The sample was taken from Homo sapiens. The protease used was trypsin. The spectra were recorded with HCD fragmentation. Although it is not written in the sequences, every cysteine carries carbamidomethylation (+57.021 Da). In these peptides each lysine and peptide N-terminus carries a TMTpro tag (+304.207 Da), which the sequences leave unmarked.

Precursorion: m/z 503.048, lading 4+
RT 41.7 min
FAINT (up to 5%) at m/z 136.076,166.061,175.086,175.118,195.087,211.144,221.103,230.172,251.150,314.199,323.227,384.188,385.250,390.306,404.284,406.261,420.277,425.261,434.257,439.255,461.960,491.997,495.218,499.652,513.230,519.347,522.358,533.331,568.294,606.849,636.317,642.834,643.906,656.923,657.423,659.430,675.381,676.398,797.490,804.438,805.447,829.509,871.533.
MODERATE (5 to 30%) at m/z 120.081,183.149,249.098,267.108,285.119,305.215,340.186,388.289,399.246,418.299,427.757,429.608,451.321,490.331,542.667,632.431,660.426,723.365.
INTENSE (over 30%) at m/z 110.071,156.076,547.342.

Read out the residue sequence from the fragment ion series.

In neutral form, the 4+ precursor at m/z 503.048 has a mass of 2008.163 Da.

y ions in order from the C-terminus, measured from water plus a proton (19.018):
y1 156.076: +137.058 = H
y2 285.119: +129.043 = E
y3 384.188: +99.069 = V
y4 513.230: +129.042 = E
y6 723.365: +210.135 = a gap that may be L/I + P (this step gives no order)
Difference between MH+ and the last y ion: 1285.81 = a gap (residues unknown)

From a start of one proton (1.007), the b ions read from the N-terminal end:
b1 418.299: +417.292 = L/I with the terminal +304.21
b2 547.342: +129.043 = E
b3 660.426: +113.084 = L/I
b4 797.490: +137.064 = H

Joining the ladders at b 797.490 and y 723.365: 489.32 = a gap that may be G + K(+304.21) (this step gives no order)

The steps fix LELH<gap 489.32><gap 210.135>EVEH, where a mass stands for residues that they leave open. L stands for leucine or isoleucine, which have the same mass.

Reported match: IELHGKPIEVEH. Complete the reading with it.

GK(+304.21) weighs 489.324, for the gap of 489.32.
PI weighs 210.137, for the gap of 210.135.
Whole peptide: calculated 2008.160 Da, measured 2008.163.

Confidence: confident
Annotated peaks: immonium H (110.071) | y1 (156.076) | int PI-CO (183.149) | int HG (195.087) | int PI (211.144) | int LH (251.150) | y2-H2O (267.108) | y2 (285.119) | intact tag (305.215) | int PIE (340.186) | y3 (384.188) | a1 (390.306) | b4++ (399.246) | b1 (418.299) | b5++ (427.757) | b6+++ (429.608) | int PIEV (439.255) | b7+++ (461.960) | int GK (490.331) | y4-H2O (495.218) | b8+++ (499.652) | y4 (513.230) | a2 (519.347) | b9+++ (542.667) | b2 (547.342) | int PIEVE (568.294) | y8++ (606.849) | a3 (632.431) | b6++ (643.906) | b3 (660.426) | y9++ (675.381) | y6 (723.365) | b4 (797.490)